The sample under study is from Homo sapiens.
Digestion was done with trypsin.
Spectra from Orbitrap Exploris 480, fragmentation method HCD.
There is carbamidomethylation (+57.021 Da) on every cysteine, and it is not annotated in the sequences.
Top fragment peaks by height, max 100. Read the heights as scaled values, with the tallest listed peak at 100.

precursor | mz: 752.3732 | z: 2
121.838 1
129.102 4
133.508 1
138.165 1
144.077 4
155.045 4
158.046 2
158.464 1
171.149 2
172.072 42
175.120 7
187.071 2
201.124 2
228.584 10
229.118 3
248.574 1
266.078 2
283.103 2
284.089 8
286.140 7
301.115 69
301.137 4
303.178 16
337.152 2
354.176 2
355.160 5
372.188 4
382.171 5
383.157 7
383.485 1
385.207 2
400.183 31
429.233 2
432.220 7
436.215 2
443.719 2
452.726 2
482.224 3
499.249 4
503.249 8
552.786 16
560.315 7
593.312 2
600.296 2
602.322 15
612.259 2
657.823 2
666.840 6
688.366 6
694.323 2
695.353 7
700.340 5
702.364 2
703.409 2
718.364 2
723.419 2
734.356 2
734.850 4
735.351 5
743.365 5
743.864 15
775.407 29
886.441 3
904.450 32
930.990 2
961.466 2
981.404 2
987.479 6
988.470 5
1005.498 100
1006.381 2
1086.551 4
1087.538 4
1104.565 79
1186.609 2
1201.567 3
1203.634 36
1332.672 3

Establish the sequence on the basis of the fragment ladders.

The precursor's neutral mass is 1502.732 Da, given m/z 752.3732 and charge 2+.

y ions read from the C-terminal end; the starting point is water plus a proton (19.018):
y1 175.120: +156.102 = R
y2 303.178: +128.058 = Q
y3 432.220: +129.042 = E
y4 560.315: +128.095 = K
y5 688.366: +128.051 = Q
y6 775.407: +87.041 = S
y7 904.450: +129.043 = E
y8 1005.498: +101.048 = T
y9 1104.565: +99.067 = V
y10 1203.634: +99.069 = V
y11 1332.672: +129.038 = E
Last y ion to whole peptide (MH+): 171.07 = possibly G + N (order not shown)

Stepping through the b ions from the N-terminus, beginning from a proton (1.007):
b2 172.072: +171.065 = possibly G + N (order not shown)
b3 301.115: +129.043 = E
b4 400.183: +99.068 = V
b5 499.249: +99.066 = V
b6 600.296: +101.047 = T
b 1201.567: +601.271 = a gap of unknown composition
Subtracting water and the last b ion from MH+: 284.16 = possibly Q + R (order not shown)

Reading, N- to C-terminus: <gap 171.065>EVVTESQKEQR (unresolved stretches are given as masses).

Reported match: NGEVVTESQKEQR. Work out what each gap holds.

- NG: calculated 171.064, observed 171.065
Peptide mass: 1502.732 Da (calculated).

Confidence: near certain
Annotation: a2 (144.077), b2-NH3 (155.045), b2 (172.072), y1 (175.120), internal GE (187.071), internal VT (201.124), internal EV (229.118), b3-H2O (283.103), b3-NH3 (284.089), internal GEV (286.140), b3 (301.115), y2 (303.178), a4 (372.188), b4-H2O (382.171), b4-NH3 (383.157), internal GEVV (385.207), b4 (400.183), internal EVVT (429.233), y3 (432.220), y7-H2O++ (443.719), y7++ (452.726), b5-NH3 (482.224), b5 (499.249), y8++ (503.249), y9++ (552.786), y4 (560.315), y10-H2O++ (593.312), b6 (600.296), y10++ (602.322), y11++ (666.840), y5 (688.366), y12++ (695.353), parent-H2O++ (743.365), parent-NH3++ (743.864), y6 (775.407), y7-H2O (886.441), y7 (904.450), y8-H2O (987.479), y8-NH3 (988.470), y8 (1005.498), y9-H2O (1086.551), y9-NH3 (1087.538), y9 (1104.565), y10-NH3 (1186.609), b11 (1201.567), y10 (1203.634), y11 (1332.672)